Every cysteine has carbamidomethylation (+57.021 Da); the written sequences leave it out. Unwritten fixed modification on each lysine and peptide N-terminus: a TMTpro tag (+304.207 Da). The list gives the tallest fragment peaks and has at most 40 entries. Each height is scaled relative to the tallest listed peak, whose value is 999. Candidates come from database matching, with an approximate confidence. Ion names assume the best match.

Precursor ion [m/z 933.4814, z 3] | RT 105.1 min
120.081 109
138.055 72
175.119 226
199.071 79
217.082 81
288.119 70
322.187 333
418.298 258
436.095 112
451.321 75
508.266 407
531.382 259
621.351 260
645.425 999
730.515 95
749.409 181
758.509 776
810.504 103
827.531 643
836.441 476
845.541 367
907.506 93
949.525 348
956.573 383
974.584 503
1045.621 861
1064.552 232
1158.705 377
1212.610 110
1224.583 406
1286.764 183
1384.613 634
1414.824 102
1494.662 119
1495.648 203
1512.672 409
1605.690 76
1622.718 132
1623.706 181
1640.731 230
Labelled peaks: 120.081 (F immonium), 175.119 (y1), 199.071 (int SE-18), 217.082 (int SE), 288.119 (int SEA), 322.187 (y2), 418.298 (b1), 436.095 (int CCD), 508.266 (y3), 531.382 (b2), 621.351 (y4), 645.425 (b3), 730.515 (a4), 749.409 (y5), 758.509 (b4), 827.531 (b5-18), 836.441 (y6), 845.541 (b5), 949.525 (y7), 956.573 (b6-18), 974.584 (b6), 1045.621 (b7), 1064.552 (y8), 1158.705 (b8), 1224.583 (y9), 1286.764 (b9), 1384.613 (y10), 1414.824 (b10), 1494.662 (y11-18), 1495.648 (y11-17), 1512.672 (y11), 1622.718 (y12-18), 1623.706 (y12-17), 1640.731 (y12)
Putative peptide: LLNISEALQQCCDLSQLWFR
Confidence in the match: very strong
Also possible: none found
Elemental formula: C117[13C]7H197N31[15N]2O36S2
Monoisotopic mass: 2797.4216 Da
Error: +0.3 ppm
Backbone bonds with an ion: 19 of 19
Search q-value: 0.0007
Measured neutral mass: 2797.422 Da

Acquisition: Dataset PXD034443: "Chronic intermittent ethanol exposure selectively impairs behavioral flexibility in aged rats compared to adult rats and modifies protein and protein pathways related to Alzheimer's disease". Organism(s): Rattus norvegicus. The sample: material: hippocampus; time: young adult (8 weeks old at start); tmt mix: ethanol gavage and water gavage rats; fraction: 18. Proteins were cut into peptides with trypsin. Run on Q Exactive HF.